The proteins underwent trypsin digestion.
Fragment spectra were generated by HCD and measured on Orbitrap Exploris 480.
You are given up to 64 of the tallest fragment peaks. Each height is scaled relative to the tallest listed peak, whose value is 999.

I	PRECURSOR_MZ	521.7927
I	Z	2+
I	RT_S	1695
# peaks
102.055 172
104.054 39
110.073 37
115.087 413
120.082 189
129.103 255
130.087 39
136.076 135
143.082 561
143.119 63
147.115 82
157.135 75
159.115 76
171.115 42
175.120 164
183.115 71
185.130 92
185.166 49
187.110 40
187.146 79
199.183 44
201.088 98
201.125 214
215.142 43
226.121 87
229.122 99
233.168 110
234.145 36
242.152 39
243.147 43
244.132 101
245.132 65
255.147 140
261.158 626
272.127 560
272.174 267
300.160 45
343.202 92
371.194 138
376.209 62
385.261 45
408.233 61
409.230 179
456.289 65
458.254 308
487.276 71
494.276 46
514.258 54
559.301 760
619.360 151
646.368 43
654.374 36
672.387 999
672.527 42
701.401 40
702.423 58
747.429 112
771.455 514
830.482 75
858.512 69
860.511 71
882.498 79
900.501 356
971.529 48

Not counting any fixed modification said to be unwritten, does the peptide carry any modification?
Modifications to report: none.

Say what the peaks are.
{"Imm-E": 102.055, "a2": 115.087, "b2": 143.082, "y1": 175.120, "internal LT-CO": 187.146, "internal AE": 201.088, "internal EV-CO": 201.125, "internal LT": 215.142, "internal EV": 229.122, "a3": 244.132, "y2-NH3": 255.147, "b3": 272.127, "y2": 272.174, "internal AEV": 300.160, "a4": 343.202, "b4": 371.194, "y3": 458.254, "y4": 559.301, "y5-H2O": 654.374, "y5": 672.387, "y6": 771.455, "y7": 900.501, "y8": 971.529}

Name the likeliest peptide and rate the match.
AAEVLTWPR - confident

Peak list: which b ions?
b2, b3 and b4.

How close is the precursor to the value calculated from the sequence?
The calculated m/z equals 521.7876; accordingly, the error equals +9.7 ppm.

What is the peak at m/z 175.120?
The signal at m/z 175.120 is annotated y1: the last residue (R), charge 1+.

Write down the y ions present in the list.
y1, y2, y3, y4, y5, y6, y7 and y8.